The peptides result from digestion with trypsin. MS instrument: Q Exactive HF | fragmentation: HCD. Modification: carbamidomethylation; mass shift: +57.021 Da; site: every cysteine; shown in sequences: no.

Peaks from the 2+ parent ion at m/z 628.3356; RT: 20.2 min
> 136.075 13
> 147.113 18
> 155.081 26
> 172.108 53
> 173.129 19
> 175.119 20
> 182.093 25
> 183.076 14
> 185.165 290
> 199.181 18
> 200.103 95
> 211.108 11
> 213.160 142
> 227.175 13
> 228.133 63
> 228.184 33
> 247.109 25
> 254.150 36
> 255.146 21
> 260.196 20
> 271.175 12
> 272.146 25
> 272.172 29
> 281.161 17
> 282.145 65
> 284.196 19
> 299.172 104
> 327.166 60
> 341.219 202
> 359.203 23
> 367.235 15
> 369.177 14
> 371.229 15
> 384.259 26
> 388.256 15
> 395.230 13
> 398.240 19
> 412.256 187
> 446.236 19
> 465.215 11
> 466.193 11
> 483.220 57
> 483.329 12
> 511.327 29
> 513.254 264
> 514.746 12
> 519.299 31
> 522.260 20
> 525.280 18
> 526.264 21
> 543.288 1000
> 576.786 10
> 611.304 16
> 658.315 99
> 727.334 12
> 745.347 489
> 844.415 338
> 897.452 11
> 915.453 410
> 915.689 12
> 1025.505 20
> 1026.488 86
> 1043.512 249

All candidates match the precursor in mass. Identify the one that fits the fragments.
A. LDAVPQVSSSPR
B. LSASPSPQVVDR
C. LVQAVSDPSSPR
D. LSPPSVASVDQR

C.

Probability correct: 99%
Annotation:
y1 175.12
y2 272.17
y3 359.20
y4 446.24
y5 543.29
y6 658.32
y7 745.35
y8 844.42
y9 915.45
y10 1043.51
y10++ 522.26
b2 213.16
b3 341.22
b4 412.26
b5 511.33
y2-NH3 255.15
y5-H2O 525.28
y5-NH3 526.26
y7-H2O 727.33
y10-H2O 1025.51
y10-NH3 1026.49
y10-H2O++ 513.25
b4-NH3 395.23
a2 185.17
a4 384.26
a5 483.33
internal-QA-CO 172.11
internal-QA 200.10
internal-VQ 228.13
internal-VQA 299.17
internal-PSSP 369.18
internal-VQAV 398.24